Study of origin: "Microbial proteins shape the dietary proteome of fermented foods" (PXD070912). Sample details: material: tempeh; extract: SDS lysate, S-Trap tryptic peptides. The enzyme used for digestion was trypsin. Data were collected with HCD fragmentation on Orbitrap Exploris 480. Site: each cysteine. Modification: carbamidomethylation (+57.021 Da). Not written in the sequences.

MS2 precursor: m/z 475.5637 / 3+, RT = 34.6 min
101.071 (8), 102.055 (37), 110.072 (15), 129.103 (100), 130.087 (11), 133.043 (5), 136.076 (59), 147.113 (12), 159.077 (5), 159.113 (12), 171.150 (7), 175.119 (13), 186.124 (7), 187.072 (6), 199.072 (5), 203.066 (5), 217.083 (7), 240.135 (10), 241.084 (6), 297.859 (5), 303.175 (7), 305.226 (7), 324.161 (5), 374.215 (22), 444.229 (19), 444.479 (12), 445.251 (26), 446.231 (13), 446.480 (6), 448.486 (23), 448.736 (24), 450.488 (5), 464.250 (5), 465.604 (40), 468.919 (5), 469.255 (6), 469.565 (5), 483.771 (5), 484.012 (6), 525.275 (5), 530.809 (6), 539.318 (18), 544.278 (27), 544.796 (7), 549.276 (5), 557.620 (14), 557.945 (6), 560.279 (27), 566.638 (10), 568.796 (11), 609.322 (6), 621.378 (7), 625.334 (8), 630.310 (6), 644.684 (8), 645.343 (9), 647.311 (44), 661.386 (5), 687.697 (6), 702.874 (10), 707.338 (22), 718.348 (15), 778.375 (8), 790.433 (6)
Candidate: SKGAAEYASDAAQR
Certainty: 99%
Mods: none; Error: +0.1 ppm; Measured neutral mass: 1423.669 Da
What each peak is: y1 at 175.119, y2 at 303.175, y3 at 374.215, y4 at 445.251, y5 at 560.279, y6 at 647.311, y6++ at 324.161, y7 at 718.348, b6 at 544.278, b7 at 707.338, b8 at 778.375, precursor-H2O+++ at 469.565, immonium Q at 101.071, immonium E at 102.055, immonium Y at 136.076